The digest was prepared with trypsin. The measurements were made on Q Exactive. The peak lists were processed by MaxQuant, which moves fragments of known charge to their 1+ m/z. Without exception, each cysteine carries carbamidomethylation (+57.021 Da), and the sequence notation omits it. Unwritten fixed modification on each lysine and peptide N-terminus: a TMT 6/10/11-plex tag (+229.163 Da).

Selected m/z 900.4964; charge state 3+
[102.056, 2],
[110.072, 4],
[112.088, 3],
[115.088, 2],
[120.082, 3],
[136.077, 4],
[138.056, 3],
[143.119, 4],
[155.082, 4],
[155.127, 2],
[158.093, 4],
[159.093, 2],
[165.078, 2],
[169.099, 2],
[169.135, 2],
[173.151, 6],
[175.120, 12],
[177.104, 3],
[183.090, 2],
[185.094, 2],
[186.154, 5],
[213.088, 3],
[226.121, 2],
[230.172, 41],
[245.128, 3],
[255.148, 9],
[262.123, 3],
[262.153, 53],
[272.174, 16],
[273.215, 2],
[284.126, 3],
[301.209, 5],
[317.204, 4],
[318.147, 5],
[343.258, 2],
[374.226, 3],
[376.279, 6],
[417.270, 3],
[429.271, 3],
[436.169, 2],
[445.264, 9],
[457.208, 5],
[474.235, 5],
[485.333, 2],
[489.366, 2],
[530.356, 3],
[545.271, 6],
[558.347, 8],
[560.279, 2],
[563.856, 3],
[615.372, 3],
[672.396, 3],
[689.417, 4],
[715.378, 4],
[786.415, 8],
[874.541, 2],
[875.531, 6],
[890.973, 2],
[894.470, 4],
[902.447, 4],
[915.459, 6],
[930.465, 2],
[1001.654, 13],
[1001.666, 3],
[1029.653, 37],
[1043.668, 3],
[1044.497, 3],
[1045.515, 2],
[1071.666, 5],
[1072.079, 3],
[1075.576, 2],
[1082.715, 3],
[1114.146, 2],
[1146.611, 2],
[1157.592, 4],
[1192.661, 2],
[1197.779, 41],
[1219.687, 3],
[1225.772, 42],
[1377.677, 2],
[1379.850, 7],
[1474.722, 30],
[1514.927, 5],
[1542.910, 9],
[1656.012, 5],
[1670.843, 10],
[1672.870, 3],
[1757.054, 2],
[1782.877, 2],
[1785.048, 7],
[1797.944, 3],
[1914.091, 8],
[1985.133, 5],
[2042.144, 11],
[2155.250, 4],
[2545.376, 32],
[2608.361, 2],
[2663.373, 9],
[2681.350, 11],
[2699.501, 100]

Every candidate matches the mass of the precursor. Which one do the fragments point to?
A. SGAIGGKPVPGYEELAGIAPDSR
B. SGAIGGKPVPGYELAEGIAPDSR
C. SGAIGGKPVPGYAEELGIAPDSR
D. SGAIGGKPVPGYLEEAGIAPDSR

D, which is SGAIGGKPVPGYLEEAGIAPDSR.

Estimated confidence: secure, 99%
Ion assignments: 175.120 = y(1), 262.153 = y(2), 474.235 = y(4), 545.271 = y(5), 715.378 = y(7), 786.415 = y(8), 915.459 = y(9), 1044.497 = y(10), 1157.592 = y(11), 1377.677 = y(13), 1474.722 = y(14), 1670.843 = y(16), 317.204 = b(1), 374.226 = b(2), 445.264 = b(3), 558.347 = b(4), 615.372 = b(5), 672.396 = b(6), 1029.653 = b(7), 563.856 = b(8)^2+, 1225.772 = b(9), 1379.850 = b(11), 1542.910 = b(12), 1656.012 = b(13), 1785.048 = b(14), 1914.091 = b(15), 1985.133 = b(16), 2042.144 = b(17), 2155.250 = b(18), 1219.687 = b(21)^2+, 158.093 = y(1)-NH3, 245.128 = y(2)-NH3, 457.208 = y(4)-NH3, 417.270 = a(3), 530.356 = a(4), 1001.654 = a(7), 1197.779 = a(9), 1514.927 = a(12), 1757.054 = a(14), 2699.501 = precursor, 155.082 = int PG, 169.099 = int AP, 185.094 = int PD-CO, 213.088 = int PD, 284.126 = int APD, 318.147 = int PGY, 560.279 = int PGYLE, 102.056 = immonium E, 112.088 = immonium R-NH3, 136.077 = immonium Y, 230.172 = cleaved tag